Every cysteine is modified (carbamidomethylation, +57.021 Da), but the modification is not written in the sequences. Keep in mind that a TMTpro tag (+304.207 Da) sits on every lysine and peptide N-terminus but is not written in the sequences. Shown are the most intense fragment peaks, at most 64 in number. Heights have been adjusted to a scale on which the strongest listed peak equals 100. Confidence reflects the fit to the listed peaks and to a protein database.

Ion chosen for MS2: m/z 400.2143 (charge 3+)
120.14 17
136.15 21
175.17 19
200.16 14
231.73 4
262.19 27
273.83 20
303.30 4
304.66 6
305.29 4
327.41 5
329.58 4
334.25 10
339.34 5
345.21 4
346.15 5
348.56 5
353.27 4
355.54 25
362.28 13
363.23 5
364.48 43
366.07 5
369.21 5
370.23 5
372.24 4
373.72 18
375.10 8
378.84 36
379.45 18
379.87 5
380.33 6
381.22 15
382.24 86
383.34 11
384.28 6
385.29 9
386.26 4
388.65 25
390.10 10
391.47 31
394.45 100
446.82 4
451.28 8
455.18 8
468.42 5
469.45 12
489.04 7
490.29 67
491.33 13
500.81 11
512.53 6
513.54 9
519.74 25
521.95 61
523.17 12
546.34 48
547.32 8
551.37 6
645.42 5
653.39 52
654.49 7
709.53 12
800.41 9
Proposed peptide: GQYFHSR
Probability: 98%
Mods: only the fixed ones
Elemental formula: C48[13C]7H80N14[15N]2O14
Theoretical neutral mass: 1197.6215 Da
Precursor mass error: -0.4 ppm
Explained intensity: 57%
Bond coverage: 6 of 6
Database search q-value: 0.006
Precursor neutral mass: 1197.621 Da
Order not fixed by the main ion series: none
Ions assigned: F immonium at 120.14, Y immonium at 136.15, y1 at 175.17, y3(2+) at 200.16, y2 at 262.19, y4(2+) at 273.83, a1 at 334.25, y5(2+) at 355.54, b1 at 362.28, y3-H2O at 381.22, y3-NH3 at 382.24, y3-NH3 iso1 at 383.34, precursor-H2O(3+) at 394.45, b5(2+) at 469.45, b2 at 490.29, b2 iso1 at 491.33, y4 at 546.34, y4 iso1 at 547.32, b3 at 653.39, b3 iso1 at 654.49, y5 at 709.53, b4 at 800.41

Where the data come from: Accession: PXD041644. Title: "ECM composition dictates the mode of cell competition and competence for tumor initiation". The sample was taken from Mus musculus. Conditions of this sample: material: dermis. The sample was digested using trypsin. Fragment spectra were generated by CID and measured on Orbitrap Fusion Lumos. Low-resolution MS/MS; allow 0.5 m/z on fragment masses.